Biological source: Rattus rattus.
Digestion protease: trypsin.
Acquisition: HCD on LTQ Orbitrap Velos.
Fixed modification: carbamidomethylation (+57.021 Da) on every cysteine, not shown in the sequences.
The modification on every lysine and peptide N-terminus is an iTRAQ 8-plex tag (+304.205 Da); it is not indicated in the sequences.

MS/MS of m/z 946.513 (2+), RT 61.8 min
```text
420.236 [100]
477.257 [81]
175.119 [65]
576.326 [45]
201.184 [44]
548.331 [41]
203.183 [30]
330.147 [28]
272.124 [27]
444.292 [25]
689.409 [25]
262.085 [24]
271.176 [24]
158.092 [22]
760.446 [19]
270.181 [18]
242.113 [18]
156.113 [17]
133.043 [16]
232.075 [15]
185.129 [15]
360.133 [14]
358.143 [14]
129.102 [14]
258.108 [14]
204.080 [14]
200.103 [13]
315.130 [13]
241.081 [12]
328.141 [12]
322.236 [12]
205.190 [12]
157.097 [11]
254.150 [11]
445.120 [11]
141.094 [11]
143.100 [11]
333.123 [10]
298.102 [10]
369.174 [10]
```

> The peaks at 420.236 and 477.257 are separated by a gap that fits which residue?
Difference 57.021, in line with glycine (G) (residue mass 57.021).

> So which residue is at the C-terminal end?
R (arginine).

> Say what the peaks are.
internal GV-CO 129.102; C(cam) immonium 133.043; internal GV 157.097; y1-NH3 158.092; y1 175.119; internal LA 185.129; internal AQ 200.103; internal CA-CO 204.080; internal CA 232.075; internal QE 258.108; internal TC 262.085; internal GVL 270.181; y2-NH3 271.176; internal QEG 315.130; internal TCA 333.123; internal CAQ 360.133; b1 420.236; y4 444.292; b2 477.257; a3 548.331; b3 576.326; b4 689.409; b5 760.446

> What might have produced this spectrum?
DGVLAVTCAQEGVIR
Assignment confidence: secure